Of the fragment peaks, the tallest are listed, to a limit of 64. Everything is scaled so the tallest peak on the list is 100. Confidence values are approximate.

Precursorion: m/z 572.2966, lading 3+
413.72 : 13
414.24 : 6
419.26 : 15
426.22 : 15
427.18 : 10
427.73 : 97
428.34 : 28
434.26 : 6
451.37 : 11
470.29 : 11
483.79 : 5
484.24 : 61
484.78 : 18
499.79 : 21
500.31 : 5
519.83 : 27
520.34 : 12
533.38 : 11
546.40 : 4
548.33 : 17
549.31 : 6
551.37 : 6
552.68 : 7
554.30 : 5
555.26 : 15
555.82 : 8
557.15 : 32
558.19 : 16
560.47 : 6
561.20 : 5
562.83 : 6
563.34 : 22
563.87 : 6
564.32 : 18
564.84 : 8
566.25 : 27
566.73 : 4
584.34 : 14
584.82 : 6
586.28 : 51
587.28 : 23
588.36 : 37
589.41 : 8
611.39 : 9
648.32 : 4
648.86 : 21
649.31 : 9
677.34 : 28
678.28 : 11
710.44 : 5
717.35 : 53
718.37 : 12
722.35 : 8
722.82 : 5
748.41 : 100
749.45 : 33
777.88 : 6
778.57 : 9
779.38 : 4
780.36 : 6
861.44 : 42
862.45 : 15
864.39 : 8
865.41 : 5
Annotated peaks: y6 748.41 | b5 2+ 427.73 | b6 2+ 484.24 | b4 717.35 | y7 861.44 | b3 588.36 | y6 M+1 749.45 | y5 677.34 | b7 2+ 519.83 | b9 2+ 648.86 | y8 2+ 499.79 | y4 548.33 | y7 M+1 862.45 | y3 419.26 | b8 2+ 584.34 | b4 M+1 718.37 | y5 M+1 678.28 | b10 2+ 722.35 | b3 M+1 589.41 | y4 M+1 549.31
Call: [TMTpro]-GPEEHLAEEFPR (99%)
Mods: a TMTpro tag on the N-terminus
Precursor error: +1.9 ppm
Matched intensity: 56%

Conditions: Organism: Macaca mulatta. Proteins were digested with trypsin. Analysis was carried out on Orbitrap Fusion. Low-resolution MS/MS; allow 0.5 m/z on fragment masses.